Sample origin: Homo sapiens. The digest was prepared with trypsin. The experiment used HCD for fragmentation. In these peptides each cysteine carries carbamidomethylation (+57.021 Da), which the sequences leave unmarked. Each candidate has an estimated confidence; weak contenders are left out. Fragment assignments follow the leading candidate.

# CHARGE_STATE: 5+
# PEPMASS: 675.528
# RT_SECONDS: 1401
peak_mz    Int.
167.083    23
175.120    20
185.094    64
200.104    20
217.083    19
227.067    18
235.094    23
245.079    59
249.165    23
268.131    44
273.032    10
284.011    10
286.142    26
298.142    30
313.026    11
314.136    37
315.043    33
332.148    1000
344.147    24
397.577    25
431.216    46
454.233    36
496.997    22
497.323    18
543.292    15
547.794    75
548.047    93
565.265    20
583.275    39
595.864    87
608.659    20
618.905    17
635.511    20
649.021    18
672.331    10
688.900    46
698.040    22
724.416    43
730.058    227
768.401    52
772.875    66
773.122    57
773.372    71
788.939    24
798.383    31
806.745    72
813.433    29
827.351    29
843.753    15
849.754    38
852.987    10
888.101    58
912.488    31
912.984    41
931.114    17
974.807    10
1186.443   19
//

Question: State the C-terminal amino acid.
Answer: R (arginine).

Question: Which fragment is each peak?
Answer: {"y1 +R": 175.120, "y4 +PPK": 497.323, "y4^2+": 249.165, "y11^2+": 595.864, "y11^3+": 397.577, "y13^2+ +GE": 688.900, "y14^2+ +A": 724.416, "y15^2+ +E": 788.939, "y16^2+ +K": 852.987, "y20^3+": 730.058, "y21^3+ +D": 768.401, "y22^3+ +D": 806.745, "y23^3+ +E": 849.754, "y24^3+ +D": 888.101, "y25^3+ +E": 931.114, "b2 +PS": 185.094, "b3 +T": 286.142, "b5 +PA": 454.233, "b6 +E": 583.275, "b8 +ED": 827.351, "b11 +EDD": 1186.443, "b2-H2O": 167.083, "b3-H2O": 268.131, "b6-H2O": 565.265, "internal PAE": 298.142}

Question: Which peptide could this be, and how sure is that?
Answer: PSTPAEEDEDDPEQEKEAGEPGRPGTKPPKR (confident)

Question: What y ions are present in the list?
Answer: y1, y4, y11, y13, y14, y15, y16, y20, y21, y22, y23, y24 and y25.

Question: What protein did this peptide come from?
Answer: Histone-lysine N-methyltransferase SETD1A (SETD1A, O15047), residues 914 to 944.